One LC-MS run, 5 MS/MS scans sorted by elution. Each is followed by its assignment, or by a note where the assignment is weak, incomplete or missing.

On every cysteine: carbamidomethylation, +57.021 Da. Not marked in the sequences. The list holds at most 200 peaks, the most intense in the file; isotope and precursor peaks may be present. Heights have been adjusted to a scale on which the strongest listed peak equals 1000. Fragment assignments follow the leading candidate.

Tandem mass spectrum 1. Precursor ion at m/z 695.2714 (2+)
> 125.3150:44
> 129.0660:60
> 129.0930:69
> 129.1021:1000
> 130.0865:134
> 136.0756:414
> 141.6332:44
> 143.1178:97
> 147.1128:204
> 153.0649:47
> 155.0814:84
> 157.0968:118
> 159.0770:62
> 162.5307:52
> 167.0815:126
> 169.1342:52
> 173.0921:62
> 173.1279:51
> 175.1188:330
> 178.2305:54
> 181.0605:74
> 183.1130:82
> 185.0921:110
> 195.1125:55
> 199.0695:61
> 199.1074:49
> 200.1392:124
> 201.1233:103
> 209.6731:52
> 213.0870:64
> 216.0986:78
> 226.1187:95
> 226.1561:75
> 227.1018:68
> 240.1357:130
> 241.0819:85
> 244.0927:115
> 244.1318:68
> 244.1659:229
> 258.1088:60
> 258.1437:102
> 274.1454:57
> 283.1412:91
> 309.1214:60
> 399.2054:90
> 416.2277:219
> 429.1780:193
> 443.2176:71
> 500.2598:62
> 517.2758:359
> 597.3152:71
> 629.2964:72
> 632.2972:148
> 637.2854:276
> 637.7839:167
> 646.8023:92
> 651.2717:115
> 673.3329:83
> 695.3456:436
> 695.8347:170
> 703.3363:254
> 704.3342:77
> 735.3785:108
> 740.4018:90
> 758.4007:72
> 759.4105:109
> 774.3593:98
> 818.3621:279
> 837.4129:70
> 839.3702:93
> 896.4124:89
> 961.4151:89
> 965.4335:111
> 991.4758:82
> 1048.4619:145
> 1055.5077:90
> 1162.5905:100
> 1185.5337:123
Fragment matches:
- y5, 517.2758
- y1, 175.1188
- y8, 818.3621
- y7, 703.3363
- y4, 416.2277
- y6, 632.2972
- y10-H3PO4, 1048.4619
- b2, 244.0927
- y9, 965.4335
- a2, 216.0986
- y7 M+1, 704.3342
Candidate: QDT[+79.9663]FDADTPGSR
Match confidence: almost certain, 99%
Lower-ranked matches: -
Calculated mass: 1388.5246 Da
Intensity explained: 21%
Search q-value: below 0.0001
Taxon: Mus musculus
Neutral mass: 1388.528 Da
Stretches of unproven order: Q1-D2, P9-S11

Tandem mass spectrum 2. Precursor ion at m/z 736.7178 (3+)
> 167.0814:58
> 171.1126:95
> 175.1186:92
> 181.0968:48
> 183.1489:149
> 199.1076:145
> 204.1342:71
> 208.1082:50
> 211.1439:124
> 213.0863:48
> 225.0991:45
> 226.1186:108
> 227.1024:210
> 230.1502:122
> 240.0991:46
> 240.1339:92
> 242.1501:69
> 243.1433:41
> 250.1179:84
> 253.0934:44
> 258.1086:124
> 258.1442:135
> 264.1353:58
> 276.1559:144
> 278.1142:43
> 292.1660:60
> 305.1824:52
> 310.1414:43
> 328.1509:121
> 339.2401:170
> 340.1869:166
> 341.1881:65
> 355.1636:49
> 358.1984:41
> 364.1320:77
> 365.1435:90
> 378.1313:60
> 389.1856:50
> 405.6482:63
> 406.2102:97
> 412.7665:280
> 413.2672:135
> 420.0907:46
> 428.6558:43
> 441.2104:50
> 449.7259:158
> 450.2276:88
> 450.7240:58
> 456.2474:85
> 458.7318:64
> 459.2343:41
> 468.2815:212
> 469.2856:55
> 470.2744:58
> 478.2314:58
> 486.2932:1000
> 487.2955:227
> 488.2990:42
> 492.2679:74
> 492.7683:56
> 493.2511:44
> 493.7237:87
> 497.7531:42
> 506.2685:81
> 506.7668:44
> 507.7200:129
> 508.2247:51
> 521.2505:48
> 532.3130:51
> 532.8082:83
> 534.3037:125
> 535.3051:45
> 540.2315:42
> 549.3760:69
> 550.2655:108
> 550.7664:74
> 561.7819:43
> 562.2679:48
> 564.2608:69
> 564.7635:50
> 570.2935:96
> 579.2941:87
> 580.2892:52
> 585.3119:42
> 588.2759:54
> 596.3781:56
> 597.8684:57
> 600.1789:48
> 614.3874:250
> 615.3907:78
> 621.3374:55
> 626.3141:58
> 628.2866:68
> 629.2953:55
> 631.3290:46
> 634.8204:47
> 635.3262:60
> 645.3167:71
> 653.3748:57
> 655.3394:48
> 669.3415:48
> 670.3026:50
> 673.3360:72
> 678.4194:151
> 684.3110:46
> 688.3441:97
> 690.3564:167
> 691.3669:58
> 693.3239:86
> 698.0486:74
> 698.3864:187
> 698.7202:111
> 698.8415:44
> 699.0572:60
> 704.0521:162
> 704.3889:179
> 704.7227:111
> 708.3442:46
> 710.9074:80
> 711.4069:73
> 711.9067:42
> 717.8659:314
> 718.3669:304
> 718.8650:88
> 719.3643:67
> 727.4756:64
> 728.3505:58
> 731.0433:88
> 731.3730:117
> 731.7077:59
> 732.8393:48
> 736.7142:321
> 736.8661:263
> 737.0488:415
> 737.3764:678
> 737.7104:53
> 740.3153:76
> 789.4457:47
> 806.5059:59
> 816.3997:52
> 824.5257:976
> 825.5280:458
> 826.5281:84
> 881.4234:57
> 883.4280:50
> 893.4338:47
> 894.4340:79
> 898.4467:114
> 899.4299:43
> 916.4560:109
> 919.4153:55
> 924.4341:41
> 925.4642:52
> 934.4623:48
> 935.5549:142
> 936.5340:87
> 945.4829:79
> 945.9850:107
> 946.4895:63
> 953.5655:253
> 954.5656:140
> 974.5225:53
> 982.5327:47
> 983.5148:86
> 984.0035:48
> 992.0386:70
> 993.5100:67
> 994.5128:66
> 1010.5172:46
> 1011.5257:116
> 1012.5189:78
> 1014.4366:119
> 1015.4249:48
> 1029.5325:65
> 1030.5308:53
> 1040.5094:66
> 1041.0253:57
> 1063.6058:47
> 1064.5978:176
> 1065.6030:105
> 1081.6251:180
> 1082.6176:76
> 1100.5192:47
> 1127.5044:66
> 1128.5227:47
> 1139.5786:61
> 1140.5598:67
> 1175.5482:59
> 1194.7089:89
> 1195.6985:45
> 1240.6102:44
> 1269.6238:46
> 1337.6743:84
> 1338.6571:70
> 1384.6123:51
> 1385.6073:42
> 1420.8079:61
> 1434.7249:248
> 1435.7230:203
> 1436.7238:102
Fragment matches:
- y4, 486.2932
- y7, 824.5257
- parent+++ M+2, 737.3764
- y7 M+1, 825.5280
- parent+++ M+1, 737.0488
- parent+++, 736.7142
- y7++, 412.7665
- y8, 953.5655
- y5, 614.3874
- y4 M+1, 487.2955
- y4-H2O, 468.2815
- int. PE, 227.1024
- y9, 1081.6251
- parent-H3PO4+++ M+1, 704.3889
- y9-NH3, 1064.5978
- int. PIK, 339.2401
- b6-H3PO4, 690.3564
- int. PEI, 340.1869
- parent-H3PO4+++, 704.0521
- int. PIKPLE, 678.4194
- int. PI-CO, 183.1489
- int. PE-CO, 199.1076
- y2, 276.1559
- y8-H2O, 935.5549
- y8 M+1, 954.5656
- y2-H2O, 258.1442
- y7++ M+1, 413.2672
- b8++, 507.7200
- b4, 534.3037
- int. QE, 258.1086
- int. PI, 211.1439
- b8, 1014.4366
- parent-NH3+++ M+1, 731.3730
- parent-H3PO4+++ M+2, 704.7227
- b8-H3PO4, 916.4560
- b2-NH3, 226.1186
- y9-NH3 M+1, 1065.6030
- b3, 406.2102
- y10, 1194.7089
- parent-NH3+++, 731.0433
- y8-NH3, 936.5340
- int. NY-CO, 250.1179
- y7 M+2, 826.5281
- y9-NH3++, 532.8082
- y12++, 710.9074
- y5 M+1, 615.3907
- y12++ M+1, 711.4069
- int. PIKPL, 549.3760
- int. IQ, 242.1501
- b9++, 564.2608
- b10++, 628.2866
- b9, 1127.5044
- int. PEI M+1, 341.1881
- b9-H3PO4, 1029.5325
- b8-H3PO4++, 458.7318
- y6, 727.4756
- y12, 1420.8079
- int. YK, 292.1660
- y7-H2O, 806.5059
- parent-NH3+++ M+2, 731.7077
- y11-H2O++, 653.3748
- y5-H2O, 596.3781
- y4-H2O M+1, 469.2856
- b5, 621.3374
- parent+++ M+3, 737.7104
- b9-H3PO4 M+1, 1030.5308
- b8++ M+1, 508.2247
- y9-H2O++, 532.3130
- b11, 1384.6123
- b3-NH3, 389.1856
- b9++ M+1, 564.7635
- int. QEP, 355.1636
- y9-H2O, 1063.6058
- b17-H3PO4++, 982.5327
- int. QE-H2O, 240.0991
- b4 M+1, 535.3051
- int. NY, 278.1142
- y4 M+2, 488.2990
- b11 M+1, 1385.6073
- y12++ M+2, 711.9067
- b2, 243.1433
- b8-H3PO4++ M+1, 459.2343
Candidate: KNYKSS[+79.9663]PEIQEPIKPLEK
Match confidence: highly likely, 95%
Lower-ranked matches: -
Calculated mass: 2207.1239 Da
Intensity explained: 57%
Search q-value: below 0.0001
Taxon: Mus musculus
Neutral mass: 2207.132 Da
Stretches of unproven order: K1-N2, P7-E8, P15-L16, E17-K18

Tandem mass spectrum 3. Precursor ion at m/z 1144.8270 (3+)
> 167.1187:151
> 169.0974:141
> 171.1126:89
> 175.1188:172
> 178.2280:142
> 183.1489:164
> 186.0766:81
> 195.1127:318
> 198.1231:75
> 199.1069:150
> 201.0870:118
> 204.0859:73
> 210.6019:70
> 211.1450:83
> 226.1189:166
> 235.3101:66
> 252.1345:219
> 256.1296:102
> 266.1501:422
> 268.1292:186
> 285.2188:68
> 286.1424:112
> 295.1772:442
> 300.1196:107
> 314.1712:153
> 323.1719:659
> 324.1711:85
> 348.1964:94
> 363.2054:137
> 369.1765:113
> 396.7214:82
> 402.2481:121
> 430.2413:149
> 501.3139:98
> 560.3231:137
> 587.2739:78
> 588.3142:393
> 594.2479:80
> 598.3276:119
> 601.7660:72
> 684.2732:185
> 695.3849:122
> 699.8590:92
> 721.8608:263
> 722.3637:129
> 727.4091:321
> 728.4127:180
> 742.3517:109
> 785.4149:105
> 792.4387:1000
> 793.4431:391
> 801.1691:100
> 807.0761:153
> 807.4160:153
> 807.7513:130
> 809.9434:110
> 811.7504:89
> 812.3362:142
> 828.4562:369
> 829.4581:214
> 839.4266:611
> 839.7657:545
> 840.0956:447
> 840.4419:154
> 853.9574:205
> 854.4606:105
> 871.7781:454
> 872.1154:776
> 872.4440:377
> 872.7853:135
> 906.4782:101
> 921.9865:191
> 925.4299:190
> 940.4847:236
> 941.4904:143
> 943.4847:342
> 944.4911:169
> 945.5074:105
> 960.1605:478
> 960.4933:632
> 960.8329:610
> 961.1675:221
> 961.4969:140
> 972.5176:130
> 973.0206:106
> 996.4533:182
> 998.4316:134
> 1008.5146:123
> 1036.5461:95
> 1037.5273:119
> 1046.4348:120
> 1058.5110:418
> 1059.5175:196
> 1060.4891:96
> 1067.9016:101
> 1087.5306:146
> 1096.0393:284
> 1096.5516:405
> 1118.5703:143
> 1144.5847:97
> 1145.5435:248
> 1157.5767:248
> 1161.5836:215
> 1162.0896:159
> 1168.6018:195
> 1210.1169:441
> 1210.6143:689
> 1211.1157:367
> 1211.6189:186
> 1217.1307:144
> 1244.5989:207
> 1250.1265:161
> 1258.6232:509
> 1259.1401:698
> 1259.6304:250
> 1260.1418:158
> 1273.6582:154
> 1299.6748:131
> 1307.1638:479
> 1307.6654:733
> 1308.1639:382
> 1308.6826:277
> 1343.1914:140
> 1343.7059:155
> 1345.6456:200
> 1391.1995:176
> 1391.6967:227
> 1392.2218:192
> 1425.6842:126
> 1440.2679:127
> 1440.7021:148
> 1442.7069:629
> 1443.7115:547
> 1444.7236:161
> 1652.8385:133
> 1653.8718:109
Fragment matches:
- y13, 1442.7069
- y13 M+1, 1443.7115
- y9, 1058.5110
- y7, 828.4562
- y8, 943.4847
- y6, 727.4091
- y13++, 721.8608
- y10, 1157.5767
- y7 M+1, 829.4581
- y11, 1244.5989
- y12, 1345.6456
- y9 M+1, 1059.5175
- b3-H2O, 268.1292
- y6 M+1, 728.4127
- y1, 175.1188
- y8 M+1, 944.4911
- y13 M+2, 1444.7236
- y15, 1652.8385
- y13++ M+1, 722.3637
- y13-NH3, 1425.6842
- y3, 402.2481
- b3, 286.1424
- y4, 501.3139
- b6, 587.2739
Candidate: LDGETAS[+79.9663]DSES[+79.9663]RAETAPLPTSVDDTPEVLNR
Match confidence: less likely, 20%
Lower-ranked matches: LDGETAS[+79.9663]DS[+79.9663]ESRAETAPLPTSVDDTPEVLNR - less likely, 15%; LDGETAS[+79.9663]DSESRAET[+79.9663]APLPTSVDDTPEVLNR - less likely, 10%; LDGETASDS[+79.9663]ES[+79.9663]RAETAPLPTSVDDTPEVLNR - less likely, 10%
The site of the modification is ambiguous.
Neutral mass: 3431.459 Da

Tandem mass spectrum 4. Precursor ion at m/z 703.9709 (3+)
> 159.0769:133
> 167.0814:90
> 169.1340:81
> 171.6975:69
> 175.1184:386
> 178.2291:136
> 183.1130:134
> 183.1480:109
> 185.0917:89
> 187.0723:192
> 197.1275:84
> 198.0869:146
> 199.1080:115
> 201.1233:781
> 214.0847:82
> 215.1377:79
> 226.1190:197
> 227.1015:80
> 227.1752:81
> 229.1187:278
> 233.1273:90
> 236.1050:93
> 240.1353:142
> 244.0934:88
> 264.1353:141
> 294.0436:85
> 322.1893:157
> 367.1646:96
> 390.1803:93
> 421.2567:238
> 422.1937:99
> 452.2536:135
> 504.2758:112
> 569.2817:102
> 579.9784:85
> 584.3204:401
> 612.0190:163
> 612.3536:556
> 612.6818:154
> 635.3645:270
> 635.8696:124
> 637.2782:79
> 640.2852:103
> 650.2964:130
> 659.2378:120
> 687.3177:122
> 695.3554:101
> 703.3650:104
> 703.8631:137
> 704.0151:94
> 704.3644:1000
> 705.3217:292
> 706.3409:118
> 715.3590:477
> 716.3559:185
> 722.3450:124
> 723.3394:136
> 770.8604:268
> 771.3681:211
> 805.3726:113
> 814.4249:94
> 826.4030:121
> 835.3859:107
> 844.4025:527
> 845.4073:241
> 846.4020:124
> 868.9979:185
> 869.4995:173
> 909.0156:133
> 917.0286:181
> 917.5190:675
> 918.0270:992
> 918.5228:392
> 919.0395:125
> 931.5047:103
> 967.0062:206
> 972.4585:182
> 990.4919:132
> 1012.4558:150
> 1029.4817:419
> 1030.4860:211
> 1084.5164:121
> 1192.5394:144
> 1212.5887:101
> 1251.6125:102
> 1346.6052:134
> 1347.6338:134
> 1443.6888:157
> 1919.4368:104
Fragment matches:
- a2, 201.1233
- y6, 844.4025
- y5, 715.3590
- y8, 1029.4817
- y4, 584.3204
- y1, 175.1184
- b2, 229.1187
- y13++, 770.8604
- y6 M+1, 845.4073
- y3, 421.2567
- y8 M+1, 1030.4860
- y13++ M+1, 771.3681
- y5 M+1, 716.3559
- y7, 972.4585
- y2, 322.1893
- y12, 1443.6888
- y8-NH3, 1012.4558
- y9, 1192.5394
- b8-H3PO4, 723.3394
- y11, 1346.6052
- y12++, 722.3450
- y6-H2O, 826.4030
- y14-H3PO4++, 805.3726
Candidate: DLSSS[+79.9663]PPGPYGQEMYVFR
Match confidence: more likely than not, 80%
Lower-ranked matches: DLS[+79.9663]SSPPGPYGQEMYVFR - less likely, 10%; DLSS[+79.9663]SPPGPYGQEMYVFR - less likely, 10%
The site of the modification is ambiguous.
Taxon: Mus musculus
Neutral mass: 2108.891 Da

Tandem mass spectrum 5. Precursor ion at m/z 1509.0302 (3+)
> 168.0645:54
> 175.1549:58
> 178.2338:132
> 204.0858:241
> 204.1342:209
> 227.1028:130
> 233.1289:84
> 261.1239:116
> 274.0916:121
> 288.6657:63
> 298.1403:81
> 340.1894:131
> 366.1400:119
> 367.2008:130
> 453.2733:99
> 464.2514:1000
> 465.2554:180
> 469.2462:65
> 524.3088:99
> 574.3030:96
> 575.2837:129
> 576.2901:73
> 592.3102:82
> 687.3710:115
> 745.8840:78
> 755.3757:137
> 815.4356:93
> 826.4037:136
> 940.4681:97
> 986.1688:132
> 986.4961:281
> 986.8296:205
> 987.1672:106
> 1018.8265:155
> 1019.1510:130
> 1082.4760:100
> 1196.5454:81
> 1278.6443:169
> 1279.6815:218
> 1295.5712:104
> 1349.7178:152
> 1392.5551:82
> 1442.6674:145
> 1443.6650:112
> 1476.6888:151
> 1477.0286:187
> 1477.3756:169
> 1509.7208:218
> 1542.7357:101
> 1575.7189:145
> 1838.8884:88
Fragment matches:
- y4, 464.2514
- y2, 204.1342
- y4 M+1, 465.2554
- y12, 1349.7178
- b12, 1442.6674
- y6, 755.3757
- y7, 826.4037
- int. PEI, 340.1894
- y3, 367.2008
- y5-NH3, 575.2837
- int. PEIIAY, 687.3710
- b12 M+1, 1443.6650
- b11, 1295.5712
- b9, 1082.4760
- int. PEII, 453.2733
- int. PEIIA, 524.3088
- y5, 592.3102
- int. APE, 298.1403
- y5-NH3 M+1, 576.2901
Candidate: ITDFGMCKENVFPGSTTRTFCGT[+79.9663]PDYIAPEIIAYQPYGK
Match confidence: about even, 40%
Lower-ranked matches: ITDFGMCKENVFPGS[+79.9663]TTRTFCGTPDYIAPEIIAYQPYGK - less likely, 15%; ITDFGMCKENVFPGSTTRT[+79.9663]FCGTPDYIAPEIIAYQPYGK - less likely, 10%; ITDFGMCKENVFPGSTT[+79.9663]RTFCGTPDYIAPEIIAYQPYGK - less likely, 10%
The site of the modification is ambiguous.
Neutral mass: 4524.069 Da

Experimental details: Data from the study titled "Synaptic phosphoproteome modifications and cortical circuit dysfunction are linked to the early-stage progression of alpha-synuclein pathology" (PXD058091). Organism of origin: Mus musculus. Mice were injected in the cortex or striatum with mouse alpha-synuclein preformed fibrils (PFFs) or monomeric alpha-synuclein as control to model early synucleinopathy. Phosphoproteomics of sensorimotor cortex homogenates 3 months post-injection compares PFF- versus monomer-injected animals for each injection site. Cleavage enzyme: trypsin. Instrument used: Orbitrap Fusion Lumos. Fragmentation used: HCD.